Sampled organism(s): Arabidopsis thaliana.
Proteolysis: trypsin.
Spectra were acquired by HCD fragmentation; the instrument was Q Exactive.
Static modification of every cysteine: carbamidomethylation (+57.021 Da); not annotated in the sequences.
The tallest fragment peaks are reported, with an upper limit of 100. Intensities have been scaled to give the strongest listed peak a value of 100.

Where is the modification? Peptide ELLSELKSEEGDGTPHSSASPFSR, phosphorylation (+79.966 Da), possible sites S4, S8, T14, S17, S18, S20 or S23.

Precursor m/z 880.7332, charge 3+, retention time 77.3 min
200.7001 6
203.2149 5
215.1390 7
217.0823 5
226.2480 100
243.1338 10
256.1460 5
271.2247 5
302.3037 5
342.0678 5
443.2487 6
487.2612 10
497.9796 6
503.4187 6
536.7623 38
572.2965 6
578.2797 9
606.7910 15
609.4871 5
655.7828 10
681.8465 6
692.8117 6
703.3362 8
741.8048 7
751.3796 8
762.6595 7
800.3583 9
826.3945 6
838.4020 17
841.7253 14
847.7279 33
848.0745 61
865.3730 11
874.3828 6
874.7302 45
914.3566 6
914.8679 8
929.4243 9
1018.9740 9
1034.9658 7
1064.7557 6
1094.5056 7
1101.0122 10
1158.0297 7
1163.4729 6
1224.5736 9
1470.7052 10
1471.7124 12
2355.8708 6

The site turns out to be T14: ELLSELKSEEGDGT[+79.9663]PHSSASPFSR. Fits T14, not S17: y_10²⁺ at 536.7623 and y_8 at 838.4020. T14 fits y_10²⁺ at 536.7623, y_7 at 751.3796 and y_8 at 838.4020; the alternative, S18, fails to. The site that agrees with y_12²⁺ at 655.7828 and y_14²⁺ at 741.8048 is T14 and not S8.

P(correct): 0.99
Labelled peaks:
  848.0745 precursor-H3PO4³⁺
  874.7302 precursor-H2O³⁺
  536.7623 y_10²⁺
  838.4020 y_8
  606.7910 y_12-H3PO4²⁺
  1471.7124 b_14-H3PO4 M+1
  865.3730 y_17-H3PO4²⁺
  243.1338 b_2
  1470.7052 b_14-H3PO4
  655.7828 y_12²⁺
  1018.9740 b_20-H3PO4²⁺
  929.4243 y_18-H3PO4²⁺
  578.2797 y_11-H3PO4²⁺
  751.3796 y_7
  215.1390 a_2
  1034.9658 y_19²⁺
  741.8048 y_14²⁺
  572.2965 b_5
  443.2487 b_4
  914.3566 y_17²⁺
  692.8117 y_14-H3PO4²⁺
  217.0823 internal SE